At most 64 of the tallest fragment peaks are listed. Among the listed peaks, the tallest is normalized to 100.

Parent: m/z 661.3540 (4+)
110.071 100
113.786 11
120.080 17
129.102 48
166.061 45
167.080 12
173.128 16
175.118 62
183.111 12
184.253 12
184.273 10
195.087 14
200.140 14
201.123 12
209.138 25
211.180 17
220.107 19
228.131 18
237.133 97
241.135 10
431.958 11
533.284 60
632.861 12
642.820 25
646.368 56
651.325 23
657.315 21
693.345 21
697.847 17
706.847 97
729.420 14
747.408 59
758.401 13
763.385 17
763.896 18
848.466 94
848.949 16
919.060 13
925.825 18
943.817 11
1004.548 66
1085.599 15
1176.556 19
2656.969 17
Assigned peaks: {"175.118": "y1", "533.284": "y4", "646.368": "y5", "747.408": "y6", "848.466": "y7", "1004.548": "y9", "237.133": "b2", "642.820": "b12^2", "706.847": "b13^2", "763.385": "b14^2", "697.847": "b13-H2O^2", "209.138": "a2", "173.128": "int. VT-CO", "183.111": "int. VT-H2O", "195.087": "int. HG", "200.140": "int. LN-CO", "201.123": "int. VT", "228.131": "int. LN", "110.071": "H immonium", "120.080": "F immonium"}
Peptide: VHGSALFERGETQILGVTTLNMLR [strong]
Mods: none; Formula: C115H192N34O35S; Mass error: -5.3 ppm; Backbone bonds with an ion: 10 of 23; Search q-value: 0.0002; Protein's organism: Streptomyces coelicolor; Precursor neutral mass: 2641.387 Da; Order not shown by the fragments: V1-H2, G3-T12, G16-V17, N21-L23

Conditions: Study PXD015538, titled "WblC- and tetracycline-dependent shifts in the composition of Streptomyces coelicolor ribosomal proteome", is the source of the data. The analysed material came from Streptomyces coelicolor A3(2). Enzyme: trypsin. Precursors were fragmented using HCD; instrument: Q Exactive.